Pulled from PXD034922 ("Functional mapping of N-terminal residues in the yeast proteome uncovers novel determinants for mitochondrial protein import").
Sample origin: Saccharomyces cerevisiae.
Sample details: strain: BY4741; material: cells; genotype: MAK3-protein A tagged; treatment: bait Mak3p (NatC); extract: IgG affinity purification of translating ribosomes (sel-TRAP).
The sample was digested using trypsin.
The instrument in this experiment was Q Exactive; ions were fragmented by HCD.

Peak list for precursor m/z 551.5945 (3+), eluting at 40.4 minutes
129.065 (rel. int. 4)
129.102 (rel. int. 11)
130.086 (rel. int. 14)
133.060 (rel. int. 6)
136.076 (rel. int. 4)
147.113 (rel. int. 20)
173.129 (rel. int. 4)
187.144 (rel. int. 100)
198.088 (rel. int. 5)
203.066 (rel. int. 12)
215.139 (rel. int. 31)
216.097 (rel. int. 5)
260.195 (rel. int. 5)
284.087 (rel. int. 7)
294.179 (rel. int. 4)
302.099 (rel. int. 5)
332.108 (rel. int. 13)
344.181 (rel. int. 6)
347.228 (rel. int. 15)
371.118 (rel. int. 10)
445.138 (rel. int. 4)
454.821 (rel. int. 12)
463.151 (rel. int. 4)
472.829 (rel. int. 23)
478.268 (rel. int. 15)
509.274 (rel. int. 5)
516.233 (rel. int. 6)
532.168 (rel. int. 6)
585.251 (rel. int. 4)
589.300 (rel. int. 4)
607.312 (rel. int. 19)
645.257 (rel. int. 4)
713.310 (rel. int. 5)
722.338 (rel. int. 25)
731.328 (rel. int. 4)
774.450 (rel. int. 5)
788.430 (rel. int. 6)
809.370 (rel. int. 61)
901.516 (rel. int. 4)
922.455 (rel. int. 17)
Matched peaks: y1 (147.113); y2 (260.195); y3 (347.228); y4 (478.268); y5 (607.312); y6 (722.338); y7 (809.370); y8 (922.455); b2 (215.139); b3 (344.181); b5 (516.233); y1-H2O (129.102); y1-NH3 (130.086); y5-H2O (589.300); b6-H2O (585.251); b7-H2O (713.310); a2 (187.144); SQ-H2O internal (198.088); DS internal (203.066); SQ internal (216.097); EGD-H2O internal (284.087); EGD internal (302.099); SDE internal (332.108); SDEM internal (463.151)
Top candidate: TIEGDSQLSDEMSIK
Posterior probability: 99%
Molecular formula: C67H113N17O29S
Error: +0.4 ppm
Matched intensity: 80%
Cleavages seen: 11 of 14
Taxon: Saccharomyces cerevisiae
Observed mass: 1651.762 Da